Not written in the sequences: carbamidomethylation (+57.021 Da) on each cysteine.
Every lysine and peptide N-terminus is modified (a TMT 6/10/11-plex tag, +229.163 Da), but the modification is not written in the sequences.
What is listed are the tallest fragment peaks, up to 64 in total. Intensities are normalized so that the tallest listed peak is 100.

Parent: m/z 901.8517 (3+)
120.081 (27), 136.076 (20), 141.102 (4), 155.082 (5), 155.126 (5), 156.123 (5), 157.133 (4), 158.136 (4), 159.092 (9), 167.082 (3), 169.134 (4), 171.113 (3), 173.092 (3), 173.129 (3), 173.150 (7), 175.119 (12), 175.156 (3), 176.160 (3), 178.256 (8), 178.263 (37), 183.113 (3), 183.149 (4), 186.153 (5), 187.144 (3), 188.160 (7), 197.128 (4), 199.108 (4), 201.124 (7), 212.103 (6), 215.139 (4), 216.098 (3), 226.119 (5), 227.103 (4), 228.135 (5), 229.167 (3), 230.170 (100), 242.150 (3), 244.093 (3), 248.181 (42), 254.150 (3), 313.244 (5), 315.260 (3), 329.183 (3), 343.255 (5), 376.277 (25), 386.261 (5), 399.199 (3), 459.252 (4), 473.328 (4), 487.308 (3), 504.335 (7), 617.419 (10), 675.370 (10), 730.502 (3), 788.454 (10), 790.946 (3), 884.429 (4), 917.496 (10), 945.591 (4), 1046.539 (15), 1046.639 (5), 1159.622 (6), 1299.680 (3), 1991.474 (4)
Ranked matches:
1. CLTALEELGTLQVTSQILQK, 98%
Modifications: only the fixed ones
Elemental formula: C113[13C]8H209N27[15N]2O37S
Precursor mass error: +1.4 ppm
Matched intensity: 39%
Bond coverage: 11 of 19
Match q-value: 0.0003
Order taken from the database: C1-A4, G9-V13, S15-Q16
Ion assignments: cleaved tag (230.170) | internal QVT (329.183) | y1 (376.277) | y2-NH3 (487.308) | y2 (504.335) | y3 (617.419) | b4 (675.370) | y4 (730.502) | b5 (788.454) | b6 (917.496) | y6 (945.591) | b7 (1046.539) | y7 (1046.639) | b8 (1159.622) | b10-H2O (1299.680)

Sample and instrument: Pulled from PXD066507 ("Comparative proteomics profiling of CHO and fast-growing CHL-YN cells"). The sample under study is from Cricetulus griseus. Recorded for this sample: tmt channels: CHO-K1-IgG cells, CHL-YN-IgG cells, lung tissue (triplicates); fraction: 24. Digestion was done with trypsin. The instrument in this experiment was Orbitrap Fusion Lumos; ions were fragmented by HCD.